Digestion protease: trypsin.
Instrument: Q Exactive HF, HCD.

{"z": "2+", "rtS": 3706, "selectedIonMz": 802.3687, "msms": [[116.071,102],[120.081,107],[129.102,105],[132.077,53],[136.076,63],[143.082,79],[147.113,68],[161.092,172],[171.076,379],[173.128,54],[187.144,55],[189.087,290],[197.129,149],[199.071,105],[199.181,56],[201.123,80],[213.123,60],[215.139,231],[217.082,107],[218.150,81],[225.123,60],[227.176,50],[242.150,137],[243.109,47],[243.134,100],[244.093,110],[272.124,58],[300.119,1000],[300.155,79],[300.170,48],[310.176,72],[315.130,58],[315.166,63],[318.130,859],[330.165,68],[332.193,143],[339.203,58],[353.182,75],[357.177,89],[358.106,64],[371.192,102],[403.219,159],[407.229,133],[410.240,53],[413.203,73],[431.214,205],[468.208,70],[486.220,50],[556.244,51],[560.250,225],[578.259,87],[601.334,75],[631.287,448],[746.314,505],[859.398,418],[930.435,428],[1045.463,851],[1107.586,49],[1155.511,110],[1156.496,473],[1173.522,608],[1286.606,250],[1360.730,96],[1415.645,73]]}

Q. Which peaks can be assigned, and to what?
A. y1+ at 147.113; y2+ at 218.150; y3+ at 332.193; y4+ at 560.250; y5+ at 631.287; y6+ at 746.314; y7+ at 859.398; y8+ at 930.435; y9+ at 1045.463; y10+ at 1173.522; y11+ at 1286.606; y12+ at 1415.645; b2+ at 189.087; b3+ at 318.130; b4+ at 431.214; y1-H2O+ at 129.102; y2-NH3+ at 201.123; y3-NH3+ at 315.166; y10-H2O+ at 1155.511; y10-NH3+ at 1156.496; y10-H2O++ at 578.259; b2-H2O+ at 171.076; b3-H2O+ at 300.119; b4-H2O+ at 413.203; a2+ at 161.092; a4+ at 403.219; SE-H2O internal at 199.071; EI-CO internal at 215.139; SE internal at 217.082; EI-H2O internal at 225.123; IQ internal at 242.150; EI internal at 243.134; QD internal at 244.093; DAL internal at 300.155; QDA internal at 315.130; SEI internal at 330.165; EIQ-H2O internal at 353.182; IQD internal at 357.177; EIQ internal at 371.192; EIQD internal at 486.220

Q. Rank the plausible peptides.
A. TSEIQDALDAC(nem)NAK 99%